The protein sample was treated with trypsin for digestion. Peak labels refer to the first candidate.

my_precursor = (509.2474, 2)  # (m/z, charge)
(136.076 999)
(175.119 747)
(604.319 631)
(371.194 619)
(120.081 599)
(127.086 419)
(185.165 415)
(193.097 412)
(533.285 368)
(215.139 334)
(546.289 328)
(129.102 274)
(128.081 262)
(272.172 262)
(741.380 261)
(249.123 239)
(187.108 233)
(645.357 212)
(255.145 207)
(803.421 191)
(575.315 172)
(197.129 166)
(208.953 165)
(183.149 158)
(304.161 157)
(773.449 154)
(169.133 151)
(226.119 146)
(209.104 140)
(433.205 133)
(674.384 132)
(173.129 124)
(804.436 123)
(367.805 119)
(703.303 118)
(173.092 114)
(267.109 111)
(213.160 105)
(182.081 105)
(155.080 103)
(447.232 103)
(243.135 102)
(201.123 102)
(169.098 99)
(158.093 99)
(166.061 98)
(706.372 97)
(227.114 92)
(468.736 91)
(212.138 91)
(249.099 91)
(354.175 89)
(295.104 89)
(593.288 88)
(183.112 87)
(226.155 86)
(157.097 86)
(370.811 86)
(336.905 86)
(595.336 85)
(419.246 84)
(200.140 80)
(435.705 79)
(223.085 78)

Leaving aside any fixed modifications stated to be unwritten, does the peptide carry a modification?
Nope.

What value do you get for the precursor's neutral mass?
Result 1016.480 Da; calc: (m/z − 1.00728) × 2.

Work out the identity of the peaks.
y1 175.119
y2 272.172
y4 533.285
y5 604.319
y6 741.380
y6^2 371.194
y1-NH3 158.093
y2-NH3 255.145
a2 249.123
imm. F 120.081

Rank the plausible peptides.
#1 FEHANFPR (confidence 99%)

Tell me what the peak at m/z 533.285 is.
It is y4 at m/z 533.285: the last 4 residues (NFPR), charge 1+.

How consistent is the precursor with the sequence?
The calculated value is m/z 509.2487, and the resulting error is -2.5 ppm.

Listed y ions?
y1, y2, y4, y5 and y6.